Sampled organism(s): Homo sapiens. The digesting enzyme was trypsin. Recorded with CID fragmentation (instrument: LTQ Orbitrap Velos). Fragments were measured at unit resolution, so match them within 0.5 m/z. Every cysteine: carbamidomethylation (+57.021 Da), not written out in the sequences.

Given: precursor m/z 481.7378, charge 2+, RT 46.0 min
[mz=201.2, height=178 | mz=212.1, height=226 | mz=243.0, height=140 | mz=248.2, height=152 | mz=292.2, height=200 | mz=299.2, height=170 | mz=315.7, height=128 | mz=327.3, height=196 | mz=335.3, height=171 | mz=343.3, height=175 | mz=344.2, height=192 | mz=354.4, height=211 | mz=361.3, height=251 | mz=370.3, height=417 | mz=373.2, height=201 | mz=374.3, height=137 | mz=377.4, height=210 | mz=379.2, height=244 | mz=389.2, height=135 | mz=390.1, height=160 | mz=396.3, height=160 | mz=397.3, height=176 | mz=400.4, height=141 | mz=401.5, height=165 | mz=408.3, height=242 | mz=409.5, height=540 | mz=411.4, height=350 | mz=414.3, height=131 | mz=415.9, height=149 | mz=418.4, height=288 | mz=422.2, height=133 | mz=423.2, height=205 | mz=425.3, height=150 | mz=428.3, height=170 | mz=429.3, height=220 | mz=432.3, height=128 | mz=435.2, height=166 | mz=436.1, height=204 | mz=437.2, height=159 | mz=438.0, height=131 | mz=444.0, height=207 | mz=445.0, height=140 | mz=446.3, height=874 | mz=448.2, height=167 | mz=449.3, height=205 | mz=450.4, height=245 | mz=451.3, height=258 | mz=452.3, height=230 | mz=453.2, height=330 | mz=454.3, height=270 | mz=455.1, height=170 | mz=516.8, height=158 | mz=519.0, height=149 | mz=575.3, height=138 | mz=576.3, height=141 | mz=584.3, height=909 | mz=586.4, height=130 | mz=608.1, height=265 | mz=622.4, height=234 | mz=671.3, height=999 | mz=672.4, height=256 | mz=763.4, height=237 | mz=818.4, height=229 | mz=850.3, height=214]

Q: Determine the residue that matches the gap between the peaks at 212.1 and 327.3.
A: A residue mass of 115.0, that of aspartate (D), matches the observed gap of 115.2.

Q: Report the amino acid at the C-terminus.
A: Lysine (K)

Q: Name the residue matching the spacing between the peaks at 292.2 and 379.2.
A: With a residue mass of 87.0, serine (S) matches the gap of 87.0.

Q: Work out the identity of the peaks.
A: [(212.1, "y2 +GK(+8)"), (327.3, "y3 +D"), (414.3, "y4 +S"), (584.3, "y6 +LG"), (671.3, "y7 +S"), (818.4, "y8 +F"), (409.5, "y8++"), (292.2, "b3 +SGF"), (379.2, "b4 +S"), (672.4, "y7 isotope")]

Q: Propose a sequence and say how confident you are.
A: SGFSLGSDGK(+8)
Conf.: very strong, 99%

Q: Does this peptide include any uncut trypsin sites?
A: No missed sites.